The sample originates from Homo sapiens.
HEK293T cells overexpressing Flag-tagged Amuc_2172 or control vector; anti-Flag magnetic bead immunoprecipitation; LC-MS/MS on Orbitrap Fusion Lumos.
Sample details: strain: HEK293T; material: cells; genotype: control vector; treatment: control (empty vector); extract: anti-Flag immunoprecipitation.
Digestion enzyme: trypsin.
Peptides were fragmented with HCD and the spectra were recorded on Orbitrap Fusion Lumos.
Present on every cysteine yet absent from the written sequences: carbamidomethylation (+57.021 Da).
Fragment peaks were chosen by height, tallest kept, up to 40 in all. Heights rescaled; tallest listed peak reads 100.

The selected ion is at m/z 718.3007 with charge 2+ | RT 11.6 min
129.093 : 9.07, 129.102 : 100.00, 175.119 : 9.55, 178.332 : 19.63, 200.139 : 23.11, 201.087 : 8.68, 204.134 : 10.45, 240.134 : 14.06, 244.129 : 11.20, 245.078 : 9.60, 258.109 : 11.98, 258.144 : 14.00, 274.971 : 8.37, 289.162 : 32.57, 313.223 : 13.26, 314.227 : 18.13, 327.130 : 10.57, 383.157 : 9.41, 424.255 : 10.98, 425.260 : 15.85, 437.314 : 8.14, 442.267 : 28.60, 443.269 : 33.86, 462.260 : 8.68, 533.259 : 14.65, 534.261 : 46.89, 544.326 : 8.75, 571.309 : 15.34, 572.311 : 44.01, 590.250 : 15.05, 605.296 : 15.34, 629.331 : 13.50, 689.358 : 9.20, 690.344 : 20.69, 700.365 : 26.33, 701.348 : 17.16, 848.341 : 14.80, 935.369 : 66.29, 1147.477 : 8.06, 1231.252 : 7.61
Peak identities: 175.12 y1, 289.16 y2, 590.25 y5, 848.34 y7, 935.37 y8, 258.11 b3
Best hit: GAEDKSEEGEDNR
Confidence: almost certain, 99%
PTMs: none | Chemical formula: C54H86N18O28 | Calculated mass: 1434.5859 Da | Share of listed intensity explained: 19% | Bonds covered: 6 of 12 | Species: Homo sapiens | Stretches of unproven order: G1-E3, D4-K5, G9-D11